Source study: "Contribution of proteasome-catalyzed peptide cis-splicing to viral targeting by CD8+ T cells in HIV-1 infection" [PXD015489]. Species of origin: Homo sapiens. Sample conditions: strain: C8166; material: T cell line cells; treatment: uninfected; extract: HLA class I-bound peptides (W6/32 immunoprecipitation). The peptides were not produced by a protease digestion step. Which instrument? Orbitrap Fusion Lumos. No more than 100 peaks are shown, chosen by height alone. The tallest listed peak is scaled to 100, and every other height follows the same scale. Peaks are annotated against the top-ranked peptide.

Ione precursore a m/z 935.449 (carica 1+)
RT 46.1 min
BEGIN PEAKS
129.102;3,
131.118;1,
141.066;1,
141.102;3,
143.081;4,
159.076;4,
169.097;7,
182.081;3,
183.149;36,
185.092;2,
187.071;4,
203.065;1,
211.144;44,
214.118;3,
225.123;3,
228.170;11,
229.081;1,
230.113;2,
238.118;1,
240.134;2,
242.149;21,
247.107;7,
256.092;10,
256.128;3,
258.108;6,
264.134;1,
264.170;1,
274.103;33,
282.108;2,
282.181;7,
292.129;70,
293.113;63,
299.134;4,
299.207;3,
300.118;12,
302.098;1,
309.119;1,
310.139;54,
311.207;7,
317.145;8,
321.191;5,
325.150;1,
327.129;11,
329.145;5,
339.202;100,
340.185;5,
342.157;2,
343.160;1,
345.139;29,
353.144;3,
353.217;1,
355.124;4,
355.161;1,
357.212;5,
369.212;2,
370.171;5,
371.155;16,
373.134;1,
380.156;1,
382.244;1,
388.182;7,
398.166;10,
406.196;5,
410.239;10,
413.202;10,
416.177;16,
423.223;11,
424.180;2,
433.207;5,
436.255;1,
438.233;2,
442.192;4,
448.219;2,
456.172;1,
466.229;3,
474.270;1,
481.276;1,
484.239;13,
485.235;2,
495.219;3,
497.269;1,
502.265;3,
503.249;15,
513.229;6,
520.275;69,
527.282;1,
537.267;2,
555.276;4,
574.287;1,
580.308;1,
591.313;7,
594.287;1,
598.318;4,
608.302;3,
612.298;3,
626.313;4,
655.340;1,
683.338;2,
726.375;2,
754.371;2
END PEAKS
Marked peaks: b2 159.076, y1 182.081, AAP internal 240.134, DAA internal 258.108, b3 274.103, APL internal 282.181, y2-H2O 292.129, y2 310.139, a4 317.145, b4-H2O 327.129, PLQ internal 339.202, b4 345.139, AAPL internal 353.217, DAAP internal 355.161, a5 388.182, b5-H2O 398.166, APLQ internal 410.239, b5 416.177, y3 423.223, a6 485.235, b6-H2O 495.219, y4-H2O 502.265, y4-NH3 503.249, b6 513.229, y4 520.275, y5-NH3 574.287, y5 591.313, a7 598.318, b7-H2O 608.302, b7 626.313, a8 726.375, b8 754.371
Potential peptides:
1. ASDAAPLQY: 99%
PTMs: none
Chemical formula: C41H62N10O15
Calculated mass: 934.4396 Da
Explained intensity: 56%
Cleavages seen: 7 of 8
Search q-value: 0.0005
From protein: ATP synthase F(1) complex subunit alpha, mitochondrial (ATP5F1A, P25705)
Protein positions: 279-287
Taxon: Homo sapiens
Measured neutral mass: 934.442 Da
Order not shown by the fragments: A1-S2